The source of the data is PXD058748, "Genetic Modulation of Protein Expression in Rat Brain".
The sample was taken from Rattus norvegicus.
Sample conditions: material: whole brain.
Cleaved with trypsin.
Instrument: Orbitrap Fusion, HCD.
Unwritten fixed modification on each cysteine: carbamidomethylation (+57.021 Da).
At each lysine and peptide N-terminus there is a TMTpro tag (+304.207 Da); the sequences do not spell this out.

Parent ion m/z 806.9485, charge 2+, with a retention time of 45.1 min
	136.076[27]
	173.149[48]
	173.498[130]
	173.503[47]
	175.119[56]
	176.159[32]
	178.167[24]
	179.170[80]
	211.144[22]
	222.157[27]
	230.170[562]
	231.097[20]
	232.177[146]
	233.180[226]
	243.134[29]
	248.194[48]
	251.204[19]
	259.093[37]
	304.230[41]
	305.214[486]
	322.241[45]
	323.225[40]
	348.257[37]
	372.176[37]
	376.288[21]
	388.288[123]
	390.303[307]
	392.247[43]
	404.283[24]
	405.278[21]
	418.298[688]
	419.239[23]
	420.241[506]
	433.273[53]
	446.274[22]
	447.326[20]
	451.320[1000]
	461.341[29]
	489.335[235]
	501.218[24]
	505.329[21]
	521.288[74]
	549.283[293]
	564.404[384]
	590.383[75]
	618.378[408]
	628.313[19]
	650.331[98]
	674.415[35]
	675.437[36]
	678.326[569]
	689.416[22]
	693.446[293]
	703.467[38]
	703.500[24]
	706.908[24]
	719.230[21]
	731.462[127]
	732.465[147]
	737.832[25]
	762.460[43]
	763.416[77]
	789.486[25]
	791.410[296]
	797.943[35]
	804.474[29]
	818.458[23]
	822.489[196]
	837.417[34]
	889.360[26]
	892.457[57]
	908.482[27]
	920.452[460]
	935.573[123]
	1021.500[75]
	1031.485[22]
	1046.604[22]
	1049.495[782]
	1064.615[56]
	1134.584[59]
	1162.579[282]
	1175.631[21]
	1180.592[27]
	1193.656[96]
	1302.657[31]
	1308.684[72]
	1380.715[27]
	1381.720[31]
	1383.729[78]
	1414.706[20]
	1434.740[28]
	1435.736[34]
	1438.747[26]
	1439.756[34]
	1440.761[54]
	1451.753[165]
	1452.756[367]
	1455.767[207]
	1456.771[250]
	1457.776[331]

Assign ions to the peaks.
- 451.320: y1
- 1049.495: b6
- 678.326: b3
- 420.241: b1
- 305.214: intact tag
- 920.452: b5
- 564.404: y2
- 791.410: b4
- 549.283: b2
- 693.446: y3
- 1162.579: b7
- 822.489: y4
- 935.573: y5
- 650.331: a3
- 1193.656: y7
- 763.416: a4
- 1021.500: a6
- 521.288: a2
- 1134.584: a7
- 892.457: a5
- 1064.615: y6
- 392.247: a1
- 259.093: internal EE
- 372.176: internal EEL
- 675.437: y3-H2O
- 797.943: precursor-H2O 2+
- 804.474: y4-H2O
- 243.134: internal EL
- 501.218: internal EELE
- 1046.604: y6-H2O
- 1031.485: b6-H2O
- 231.097: internal EE-CO

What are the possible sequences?
DEELEEIK 0.99